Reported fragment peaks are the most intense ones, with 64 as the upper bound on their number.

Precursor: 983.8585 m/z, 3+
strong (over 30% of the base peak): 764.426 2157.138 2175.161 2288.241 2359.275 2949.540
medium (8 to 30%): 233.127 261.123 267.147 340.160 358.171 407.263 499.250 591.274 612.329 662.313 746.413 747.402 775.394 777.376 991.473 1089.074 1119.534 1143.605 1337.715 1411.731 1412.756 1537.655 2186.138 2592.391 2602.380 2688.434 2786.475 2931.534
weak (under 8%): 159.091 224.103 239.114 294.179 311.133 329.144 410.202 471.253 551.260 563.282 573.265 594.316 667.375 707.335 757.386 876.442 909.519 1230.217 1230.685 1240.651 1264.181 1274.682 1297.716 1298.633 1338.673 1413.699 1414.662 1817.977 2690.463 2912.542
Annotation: 2949.540 (precursor), 2175.161 (y19), 764.426 (y7), 2157.138 (y19-H2O), 2288.241 (y20), 2359.275 (y21), 2186.138 (b20), 2592.391 (b24), 358.171 (y3), 775.394 (b8), 2786.475 (y26), 662.313 (b7), 499.250 (internal PSGSVA), 407.263 (internal LPPV), 591.274 (b6), 747.402 (a8), 340.160 (y3-H2O), 2602.380 (y24), 261.123 (b2), 746.413 (y7-H2O), 1143.605 (y10), 233.127 (a2), 471.253 (y4), 159.091 (imm. W), 573.265 (b6-H2O), 239.114 (internal HT), 329.144 (internal PSGS), 563.282 (a6), 667.375 (y6), 1264.181 (y23-H2O++), 294.179 (internal PPV), 757.386 (b8-H2O)
ID: YPSGSVALPSQWLLIGHHELPPVLHTT
Match confidence: highly likely, 90%
Calculated monoisotopic mass: 2948.5549 Da
Precursor mass error: -0.4 ppm
Explained intensity: 67%
Backbone bonds with an ion: 11 of 26
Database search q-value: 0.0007
Taxon: Homo sapiens
Peptide ends: one end was not made by the enzyme
Residues the ladder does not order: G4-V6, P9-H17, H18-L20, P22-V23, H25-T27

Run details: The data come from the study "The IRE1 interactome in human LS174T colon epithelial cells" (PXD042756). The sample material stems from Homo sapiens. Cleavage enzyme: trypsin. Spectra from Q Exactive. Note that fragments of known charge are reported as if singly charged.